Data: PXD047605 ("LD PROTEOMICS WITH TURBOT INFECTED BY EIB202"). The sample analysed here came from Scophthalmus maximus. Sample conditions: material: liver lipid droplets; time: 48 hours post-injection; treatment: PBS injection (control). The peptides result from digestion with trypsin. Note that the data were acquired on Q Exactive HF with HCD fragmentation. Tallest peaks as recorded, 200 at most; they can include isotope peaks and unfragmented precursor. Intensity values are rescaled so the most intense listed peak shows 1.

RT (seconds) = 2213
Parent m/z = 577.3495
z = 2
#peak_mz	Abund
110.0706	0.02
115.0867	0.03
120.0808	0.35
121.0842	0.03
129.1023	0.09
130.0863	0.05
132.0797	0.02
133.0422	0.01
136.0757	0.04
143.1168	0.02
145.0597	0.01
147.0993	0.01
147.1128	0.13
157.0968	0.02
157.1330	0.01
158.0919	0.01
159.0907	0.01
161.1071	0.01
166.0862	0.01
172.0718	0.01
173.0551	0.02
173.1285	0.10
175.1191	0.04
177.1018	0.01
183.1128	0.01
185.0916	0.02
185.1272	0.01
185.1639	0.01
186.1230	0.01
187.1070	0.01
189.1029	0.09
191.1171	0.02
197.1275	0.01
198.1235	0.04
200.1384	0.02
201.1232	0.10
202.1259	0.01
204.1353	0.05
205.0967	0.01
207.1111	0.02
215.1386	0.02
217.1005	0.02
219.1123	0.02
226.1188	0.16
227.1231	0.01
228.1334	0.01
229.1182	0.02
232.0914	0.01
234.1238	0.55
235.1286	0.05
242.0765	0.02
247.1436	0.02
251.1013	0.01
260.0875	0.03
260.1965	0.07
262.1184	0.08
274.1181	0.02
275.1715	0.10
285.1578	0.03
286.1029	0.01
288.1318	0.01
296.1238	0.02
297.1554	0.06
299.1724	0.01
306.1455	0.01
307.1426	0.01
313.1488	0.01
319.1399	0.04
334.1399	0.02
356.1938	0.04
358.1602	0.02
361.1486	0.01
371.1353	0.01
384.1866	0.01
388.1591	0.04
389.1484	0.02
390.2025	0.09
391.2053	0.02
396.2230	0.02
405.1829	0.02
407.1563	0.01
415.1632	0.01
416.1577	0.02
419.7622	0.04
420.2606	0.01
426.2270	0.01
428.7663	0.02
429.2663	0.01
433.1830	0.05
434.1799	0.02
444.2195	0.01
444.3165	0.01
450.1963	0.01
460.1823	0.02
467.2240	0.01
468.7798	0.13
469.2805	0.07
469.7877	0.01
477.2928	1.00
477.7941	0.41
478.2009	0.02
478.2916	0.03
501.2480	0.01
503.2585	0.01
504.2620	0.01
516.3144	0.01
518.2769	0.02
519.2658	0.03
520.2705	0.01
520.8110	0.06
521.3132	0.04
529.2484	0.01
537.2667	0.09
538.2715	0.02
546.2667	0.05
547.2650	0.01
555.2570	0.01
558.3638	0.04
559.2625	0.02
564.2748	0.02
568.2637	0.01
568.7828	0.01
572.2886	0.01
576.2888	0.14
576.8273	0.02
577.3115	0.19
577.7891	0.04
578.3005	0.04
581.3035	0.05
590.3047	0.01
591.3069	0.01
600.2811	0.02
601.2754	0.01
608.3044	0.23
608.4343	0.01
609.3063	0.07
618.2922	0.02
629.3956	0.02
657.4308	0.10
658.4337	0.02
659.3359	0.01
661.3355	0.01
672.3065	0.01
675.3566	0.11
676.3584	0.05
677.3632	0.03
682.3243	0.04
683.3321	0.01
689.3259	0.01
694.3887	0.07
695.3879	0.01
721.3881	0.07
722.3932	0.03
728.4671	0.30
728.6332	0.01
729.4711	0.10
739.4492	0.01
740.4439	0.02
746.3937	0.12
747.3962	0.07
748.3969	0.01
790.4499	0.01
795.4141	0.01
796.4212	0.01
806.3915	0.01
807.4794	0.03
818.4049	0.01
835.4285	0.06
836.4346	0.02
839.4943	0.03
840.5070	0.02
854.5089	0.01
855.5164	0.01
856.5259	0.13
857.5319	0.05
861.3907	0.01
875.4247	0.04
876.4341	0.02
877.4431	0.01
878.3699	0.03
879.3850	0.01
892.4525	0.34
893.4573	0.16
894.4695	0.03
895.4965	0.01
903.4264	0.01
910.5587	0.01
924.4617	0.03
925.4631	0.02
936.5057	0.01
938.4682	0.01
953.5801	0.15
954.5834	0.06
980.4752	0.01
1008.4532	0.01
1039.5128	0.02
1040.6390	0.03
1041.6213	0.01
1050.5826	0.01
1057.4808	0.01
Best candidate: ISPQAVNAIIK
Probability correct: 0.99
Modifications: none
Monoisotopic mass: 1152.6867 Da
Share of listed intensity explained: 39%
Backbone bonds with an ion: 9 of 10
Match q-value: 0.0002
Residues whose order the peaks leave open: A8-I9
Peaks accounted for: 147.1128 [y1]; 260.1965 [y2]; 444.3165 [y4]; 558.3638 [y5]; 657.4308 [y6]; 728.4671 [y7]; 856.5259 [y8]; 428.7663 [y8 2+]; 953.5801 [y9]; 477.2928 [y9 2+]; 520.8110 [y10 2+]; 201.1232 [b2]; 129.1023 [y1-H2O]; 130.0863 [y1-NH3]; 839.4943 [y8-NH3]; 468.7798 [y9-NH3 2+]; 183.1128 [b2-H2O]; 173.1285 [a2]; 285.1578 [internal AVN]; 297.1554 [internal PQA]; 299.1724 [internal QAV]; 313.1488 [internal SPQ]; 356.1938 [internal AVNA]; 384.1866 [internal SPQA]; 396.2230 [internal PQAV]; 581.3035 [internal PQAVNA]; 202.1259 [b2 13C]; 429.2663 [y8 2+ 13C]; 469.2805 [y9-NH3 2+ 13C]; 477.7941 [y9 2+ 13C]; 478.2916 [y9 2+ 13C2]; 521.3132 [y10 2+ 13C]; 658.4337 [y6 13C]; 729.4711 [y7 13C]; 857.5319 [y8 13C]; 954.5834 [y9 13C]
Apparently also in the isolation window: DGSFAVWTNR (2+), giving 173.0551 [b2]; 175.1191 [y1]; 260.0875 [b3]; 407.1563 [b4]; 576.2888 [y4]; 675.3566 [y5]; 746.3937 [y6]; 893.4573 [y7]